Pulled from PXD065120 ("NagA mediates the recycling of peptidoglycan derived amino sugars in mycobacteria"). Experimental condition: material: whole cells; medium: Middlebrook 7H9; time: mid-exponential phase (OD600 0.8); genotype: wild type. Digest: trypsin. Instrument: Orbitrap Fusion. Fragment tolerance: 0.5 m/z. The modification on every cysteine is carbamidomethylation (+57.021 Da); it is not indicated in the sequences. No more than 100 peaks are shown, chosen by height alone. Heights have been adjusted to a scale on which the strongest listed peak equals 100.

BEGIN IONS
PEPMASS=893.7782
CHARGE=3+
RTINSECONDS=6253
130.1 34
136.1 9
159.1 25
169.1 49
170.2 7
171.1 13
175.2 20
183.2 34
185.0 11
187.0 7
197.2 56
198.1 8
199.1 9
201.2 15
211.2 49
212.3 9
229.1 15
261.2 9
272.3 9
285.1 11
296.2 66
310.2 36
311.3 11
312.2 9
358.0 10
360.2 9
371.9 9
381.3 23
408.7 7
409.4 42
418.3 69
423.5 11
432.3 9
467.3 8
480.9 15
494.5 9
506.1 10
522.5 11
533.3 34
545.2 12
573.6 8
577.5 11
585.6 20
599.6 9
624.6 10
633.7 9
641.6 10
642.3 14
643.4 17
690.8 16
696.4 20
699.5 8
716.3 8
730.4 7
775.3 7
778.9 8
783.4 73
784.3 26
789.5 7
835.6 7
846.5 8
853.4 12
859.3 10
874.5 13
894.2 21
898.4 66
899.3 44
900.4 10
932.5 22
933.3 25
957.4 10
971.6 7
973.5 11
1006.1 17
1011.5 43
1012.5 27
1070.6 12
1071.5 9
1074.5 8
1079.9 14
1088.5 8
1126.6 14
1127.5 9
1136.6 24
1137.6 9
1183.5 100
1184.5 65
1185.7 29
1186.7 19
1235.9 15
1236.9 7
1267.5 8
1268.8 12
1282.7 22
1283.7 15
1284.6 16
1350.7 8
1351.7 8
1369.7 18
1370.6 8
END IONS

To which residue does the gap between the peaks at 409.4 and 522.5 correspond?
That is a gap of 113.1, so it matches leucine or isoleucine (L/I) (residue mass 113.1).

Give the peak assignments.
175.2 -> y1, 418.3 -> y4, 533.3 -> y5, 696.4 -> y6, 783.4 -> y7, 898.4 -> y8, 1011.5 -> y9, 1126.6 -> y10, 1183.5 -> y11, 1282.7 -> y12, 1369.7 -> y13, 835.6 -> y16++, 932.5 -> y18++, 1006.1 -> y19++, 211.2 -> b2, 310.2 -> b3, 409.4 -> b4, 522.5 -> b5, 408.7 -> b7++, 506.1 -> b9++, 699.5 -> b13++, 1074.5 -> b20++, 183.2 -> a2, 136.1 -> immonium Y, 159.1 -> immonium W, 784.3 -> y7 isotope, 899.3 -> y8 isotope, 1012.5 -> y9 isotope, 1127.5 -> y10 isotope, 1184.5 -> y11 isotope, 1370.6 -> y13 isotope

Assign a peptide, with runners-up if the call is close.
LPVVLFFHGGGWSVGDLDSYDATAR
Confidence: 99%

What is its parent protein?
Lipase LipH (MSMEI_2983, I7G175), residues 79 to 103 (not unique: other genes encoding it, 1).